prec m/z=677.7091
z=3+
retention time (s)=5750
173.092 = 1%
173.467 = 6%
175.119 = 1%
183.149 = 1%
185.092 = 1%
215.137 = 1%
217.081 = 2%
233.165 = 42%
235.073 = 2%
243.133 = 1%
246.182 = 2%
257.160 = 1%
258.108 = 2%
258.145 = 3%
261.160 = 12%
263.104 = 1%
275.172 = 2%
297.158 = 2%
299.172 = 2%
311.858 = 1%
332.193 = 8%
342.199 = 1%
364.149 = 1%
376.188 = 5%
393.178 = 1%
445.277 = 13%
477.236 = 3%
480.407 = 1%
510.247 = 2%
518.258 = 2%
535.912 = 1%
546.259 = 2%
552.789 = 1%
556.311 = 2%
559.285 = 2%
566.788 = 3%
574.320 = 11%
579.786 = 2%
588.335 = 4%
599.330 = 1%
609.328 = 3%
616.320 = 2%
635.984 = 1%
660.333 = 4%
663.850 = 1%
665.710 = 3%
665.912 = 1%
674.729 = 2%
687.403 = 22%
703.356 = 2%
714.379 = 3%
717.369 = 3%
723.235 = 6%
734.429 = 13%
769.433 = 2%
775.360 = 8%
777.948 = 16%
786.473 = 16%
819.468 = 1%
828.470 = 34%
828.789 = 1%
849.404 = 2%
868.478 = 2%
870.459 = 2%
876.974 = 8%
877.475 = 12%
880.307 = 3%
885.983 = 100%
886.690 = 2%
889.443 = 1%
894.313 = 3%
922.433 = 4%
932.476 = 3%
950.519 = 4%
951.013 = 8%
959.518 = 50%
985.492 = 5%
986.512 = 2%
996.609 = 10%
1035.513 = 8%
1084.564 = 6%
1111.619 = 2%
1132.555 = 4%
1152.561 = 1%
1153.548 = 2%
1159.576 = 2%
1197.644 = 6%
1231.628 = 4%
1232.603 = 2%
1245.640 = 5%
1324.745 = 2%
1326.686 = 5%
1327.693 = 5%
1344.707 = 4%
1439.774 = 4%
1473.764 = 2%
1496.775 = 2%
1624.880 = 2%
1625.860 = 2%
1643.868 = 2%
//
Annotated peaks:
275.172  y2 +QK
332.193  y3 +G
445.277  y4 +L
574.320  y5 +E
687.403  y6 +I
786.473  y7 +V
996.609  y9 +PL
734.429  y13(2+)
777.948  y14(2+) +S
828.470  y15(2+) +T
885.983  y16(2+) +D
959.518  y17(2+) +F
261.160  b2 +IF
376.188  b3 +D
477.236  b4 +T
1035.513  b9
518.258  b9(2+)
1132.555  b10 +P
566.788  b10(2+)
1245.640  b11 +L
1344.707  b12 +V
257.160  y2-18
258.145  y2-17
819.468  y15-18(2+)
876.974  y16-18(2+)
877.475  y16-17(2+)
950.519  y17-18(2+)
951.013  y17-17(2+)
546.259  b5-18
1327.693  b12-17
663.850  b12-18(2+)
1439.774  b13-18
870.459  b16-17(2+)
233.165  a2
217.081  DT internal
243.133  IE internal
263.104  FD internal
299.172  LGQ internal
364.149  FDT internal
Leading candidate: IFDTSLSRDPLVIELGQK
Assignment confidence: 99%
Elemental formula: C91H151N23O29
Theoretical neutral mass: 2030.1048 Da
Precursor mass error: +0.3 ppm
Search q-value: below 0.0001
Precursor neutral mass: 2030.105 Da

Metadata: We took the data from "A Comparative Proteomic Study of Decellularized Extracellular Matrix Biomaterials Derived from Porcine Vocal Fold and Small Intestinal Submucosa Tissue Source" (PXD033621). The material is from Sus scrofa. Cleaved with trypsin. Note that the instrument was Orbitrap Fusion.